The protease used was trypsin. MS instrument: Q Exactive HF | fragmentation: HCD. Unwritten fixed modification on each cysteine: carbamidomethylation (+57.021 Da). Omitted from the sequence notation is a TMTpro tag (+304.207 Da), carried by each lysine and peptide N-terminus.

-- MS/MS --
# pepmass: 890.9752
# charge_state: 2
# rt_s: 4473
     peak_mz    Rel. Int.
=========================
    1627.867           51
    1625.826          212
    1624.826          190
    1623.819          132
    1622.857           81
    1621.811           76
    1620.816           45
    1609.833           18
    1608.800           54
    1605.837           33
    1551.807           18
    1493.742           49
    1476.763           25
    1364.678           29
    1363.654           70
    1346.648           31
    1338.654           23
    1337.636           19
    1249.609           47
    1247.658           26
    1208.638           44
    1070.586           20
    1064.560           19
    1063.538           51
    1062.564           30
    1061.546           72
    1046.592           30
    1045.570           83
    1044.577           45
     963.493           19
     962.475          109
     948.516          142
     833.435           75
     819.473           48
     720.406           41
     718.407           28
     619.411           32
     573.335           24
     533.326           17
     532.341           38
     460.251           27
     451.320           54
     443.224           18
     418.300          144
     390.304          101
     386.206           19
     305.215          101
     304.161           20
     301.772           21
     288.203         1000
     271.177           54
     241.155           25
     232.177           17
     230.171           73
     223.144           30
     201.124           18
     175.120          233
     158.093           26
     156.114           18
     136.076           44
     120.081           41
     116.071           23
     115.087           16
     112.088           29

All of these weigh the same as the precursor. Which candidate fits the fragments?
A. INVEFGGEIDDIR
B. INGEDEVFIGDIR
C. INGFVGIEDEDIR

(B)

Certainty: 0.99
Peak labels: [(112.088, "immonium R-17"), (120.081, "immonium F"), (158.093, "y1-17"), (175.120, "y1"), (271.177, "y2-17"), (288.203, "y2"), (305.215, "intact tag"), (386.206, "y3-17"), (390.304, "a1"), (418.300, "b1"), (443.224, "y4-17"), (460.251, "y4"), (532.341, "b2"), (573.335, "y5"), (718.407, "b4"), (720.406, "y6"), (819.473, "y7"), (833.435, "b5"), (948.516, "y8"), (962.475, "b6"), (1061.546, "b7"), (1063.538, "y9"), (1249.609, "y11"), (1363.654, "y12"), (1493.742, "b11")]